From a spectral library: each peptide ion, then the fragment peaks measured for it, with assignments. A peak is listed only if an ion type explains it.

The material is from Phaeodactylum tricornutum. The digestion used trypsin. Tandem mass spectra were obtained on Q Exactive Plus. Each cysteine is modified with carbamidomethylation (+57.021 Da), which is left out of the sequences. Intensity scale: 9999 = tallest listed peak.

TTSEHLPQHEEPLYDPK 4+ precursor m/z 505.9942
147.112	3110 (y(1))
185.091	507 (b(2)-H2O)
203.102	590 (b(2))
226.154	2152 (y(2)-H2O)
244.165	9999 (y(2))
354.139	1018 (int SEH)
422.210	513 (y(7)-H2O²⁺)
467.222	710 (int SEHL)
489.232	1238 (int PLYD)
492.220	481 (int PQHE)
556.226	582 (b(5))
580.765	576 (b(10)²⁺)
593.262	543 (b(15)³⁺)
621.260	1346 (int PQHEE)
645.287	1142 (b(11)²⁺)
651.307	454 (b(6)-H2O)
669.315	718 (b(6))
693.816	635 (b(12)²⁺)
718.309	771 (int PQHEEP)
732.393	773 (y(6))
Confidence in the match: 99%

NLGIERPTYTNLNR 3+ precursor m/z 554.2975
136.075	608 (Y immonium)
143.117	900 (int LG-CO)
158.092	196 (y(1)-NH3)
171.112	475 (int LG)
175.118	1246 (y(1))
200.139	6323 (a(2))
211.107	424 (b(2)-NH3)
216.096	125 (int TN)
228.134	1522 (b(2))
268.129	129 (b(3)-NH3)
272.134	338 (y(2)-NH3)
285.155	489 (b(3))
286.151	194 (int ER)
289.161	250 (y(2))
402.245	238 (y(3))
456.255	571 (int GIER)
489.752	252 (y(8)²⁺)
499.260	170 (y(4)-NH3)
516.287	438 (y(4))
559.292	284 (y(9)-NH3²⁺)
567.803	964 (y(9)²⁺)
617.334	553 (y(5))
623.318	208 (y(10)-H2O²⁺)
623.816	241 (y(10)-NH3²⁺)
632.323	1465 (y(10)²⁺)
688.865	1147 (y(11)²⁺)
708.371	342 (y(12)-H2O²⁺)
708.866	766 (y(12)-NH3²⁺)
717.376	9999 (y(12)²⁺)
773.918	423 (y(13)²⁺)
780.399	336 (y(6))
978.496	1800 (y(8))
1246.614	152 (y(10)-NH3)
1259.631	250 (b(11))
Confidence in the match: 99%

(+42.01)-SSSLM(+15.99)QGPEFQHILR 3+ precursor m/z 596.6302
127.086	2252 (int GP-CO)
130.050	3061 (b(1))
155.081	2376 (int GP)
173.128	3715 (int SL-CO)
175.118	8256 (y(1))
199.071	3423 (b(2)-H2O)
199.107	2041 (int PE-CO)
201.123	1938 (int SL)
227.102	3125 (int PE)
261.126	1592 (int LM(+15.99))
269.676	1659 (y(4)²⁺)
276.099	3281 (int M(+15.99)Q)
284.123	1755 (int GPE)
286.103	8031 (b(3)-H2O)
288.202	5537 (y(2))
304.113	2160 (b(3))
333.121	1380 (int M(+15.99)QG)
399.185	3205 (b(4)-H2O)
401.286	5214 (y(3))
417.197	1426 (b(4))
520.287	4870 (y(8)²⁺)
538.344	9999 (y(4))
548.797	7265 (y(9)²⁺)
603.821	3769 (y(10)-H2O²⁺)
604.315	7660 (y(10)-NH3²⁺)
666.403	6518 (y(5))
686.344	1625 (y(11)²⁺)
813.470	7826 (y(6))
942.511	3103 (y(7))
1039.566	7065 (y(8))
1096.586	8705 (y(9))
1207.621	1399 (y(10)-NH3)
1224.646	1886 (y(10))
Confidence in the match: 99%

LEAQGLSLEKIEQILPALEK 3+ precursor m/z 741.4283
169.097	2143 (int PA)
173.128	822 (int LS-CO)
183.148	1511 (int LP-CO)
199.180	2597 (int IL-CO)
200.102	1623 (int AQ)
201.122	1368 (int LS)
211.143	797 (int LP)
215.138	8105 (a(2))
227.175	1595 (int IL)
243.133	8793 (b(2))
257.124	1026 (int AQG)
258.144	2309 (y(2)-H2O)
276.154	1720 (y(2))
282.180	1450 (int LPA)
314.170	1512 (b(3))
389.238	1438 (y(3))
411.222	1888 (int PALE)
460.273	771 (y(4))
500.270	594 (int EKIE)
539.314	733 (y(5)-H2O)
557.327	9999 (y(5))
670.412	2795 (y(6))
783.495	994 (y(7))
805.968	917 (y(14)²⁺)
806.469	1160 (y(14)²⁺ 13C)
891.022	1363 (y(16)²⁺)
894.525	729 (y(8)-NH3)
911.552	705 (y(8))
946.543	1208 (y(17)-NH3²⁺)
1040.601	2073 (y(9))
1111.625	703 (prec²⁺)
1153.689	1214 (y(10))
1281.773	735 (y(11))
Confidence in the match: 99%